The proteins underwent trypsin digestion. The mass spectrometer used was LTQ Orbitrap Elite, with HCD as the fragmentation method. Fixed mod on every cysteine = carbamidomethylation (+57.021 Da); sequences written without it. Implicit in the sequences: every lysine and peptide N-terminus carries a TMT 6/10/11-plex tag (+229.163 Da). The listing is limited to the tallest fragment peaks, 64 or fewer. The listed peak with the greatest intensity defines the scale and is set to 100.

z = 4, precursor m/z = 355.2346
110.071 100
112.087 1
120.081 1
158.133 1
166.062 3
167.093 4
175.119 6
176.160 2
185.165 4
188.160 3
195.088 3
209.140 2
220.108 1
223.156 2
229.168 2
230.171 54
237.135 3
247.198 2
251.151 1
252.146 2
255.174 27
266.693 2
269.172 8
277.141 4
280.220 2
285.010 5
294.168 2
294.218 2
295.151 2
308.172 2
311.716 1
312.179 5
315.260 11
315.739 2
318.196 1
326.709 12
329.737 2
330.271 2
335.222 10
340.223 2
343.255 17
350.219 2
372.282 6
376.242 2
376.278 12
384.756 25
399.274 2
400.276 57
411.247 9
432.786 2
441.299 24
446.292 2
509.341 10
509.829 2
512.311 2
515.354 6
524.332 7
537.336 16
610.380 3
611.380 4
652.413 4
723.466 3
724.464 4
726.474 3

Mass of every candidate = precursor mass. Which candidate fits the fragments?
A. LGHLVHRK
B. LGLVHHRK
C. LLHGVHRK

Chosen: A (LGHLVHRK).

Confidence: very high, 99%
Identified fragments: 110.07 (H immonium), 112.09 (R-NH3 immonium), 167.09 (internal GH-CO), 195.09 (internal GH), 209.14 (internal VH-CO), 223.16 (internal HL-CO), 230.17 (whole tag), 237.14 (internal VH), 251.15 (internal HL), 266.69 (y2++), 269.17 (b3++), 294.17 (internal HR), 308.17 (internal GHL), 315.26 (a1), 326.71 (y3-NH3++), 335.22 (y3++), 340.22 (y6+++), 343.26 (b1), 350.22 (internal HLV), 372.28 (a2), 376.24 (y4-NH3++), 376.28 (y1), 384.76 (y4++), 400.28 (b2), 432.79 (y5-NH3++), 441.30 (y5++), 509.34 (a3), 509.83 (y6++), 515.35 (y2-NH3), 537.34 (b3), 652.41 (y3-NH3)